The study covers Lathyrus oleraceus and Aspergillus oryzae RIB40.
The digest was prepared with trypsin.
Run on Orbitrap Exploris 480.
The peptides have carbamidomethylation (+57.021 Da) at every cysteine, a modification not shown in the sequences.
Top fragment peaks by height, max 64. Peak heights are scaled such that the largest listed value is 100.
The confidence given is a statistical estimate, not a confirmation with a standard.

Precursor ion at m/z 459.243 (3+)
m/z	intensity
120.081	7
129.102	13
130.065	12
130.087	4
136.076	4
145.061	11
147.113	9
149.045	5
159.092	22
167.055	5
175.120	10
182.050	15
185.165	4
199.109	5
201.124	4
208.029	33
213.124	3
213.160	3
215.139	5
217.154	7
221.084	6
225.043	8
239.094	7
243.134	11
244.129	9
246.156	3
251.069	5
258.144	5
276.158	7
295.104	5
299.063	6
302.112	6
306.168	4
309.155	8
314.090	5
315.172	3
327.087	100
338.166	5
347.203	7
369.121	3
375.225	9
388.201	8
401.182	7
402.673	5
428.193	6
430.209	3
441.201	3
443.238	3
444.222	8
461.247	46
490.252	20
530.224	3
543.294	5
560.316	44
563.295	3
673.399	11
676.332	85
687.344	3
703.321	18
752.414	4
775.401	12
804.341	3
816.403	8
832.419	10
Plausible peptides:
- M(ox)KPGSWLVNTAR	95%
Mods: oxidation on M1
Elemental formula: C60H98N18O17S
Monoisotopic mass: 1374.7078 Da
Share of listed intensity explained: 27%
From protein: Formate dehydrogenase (AO090010000579, Q2TWF6)
Residues: 278-289
Protein's organism: Aspergillus oryzae
Neutral mass: 1374.707 Da
Order taken from the database: M1-G4, S5-W6
What each peak is:
175.120: y1
246.156: y2
347.203: y3
461.247: y4
560.316: y5
673.399: y6
430.209: b4
703.321: b6
816.403: b7
443.238: y4-H2O
444.222: y4-NH3
543.294: y5-NH3
428.193: PGSW internal
159.092: imm(W)
Likely also present: SGVWDVEK (2+), giving b2 145.061, y1 147.113, b3 244.129, y3 375.225, y4 490.252, y5 676.332, y6 775.401, y7 832.419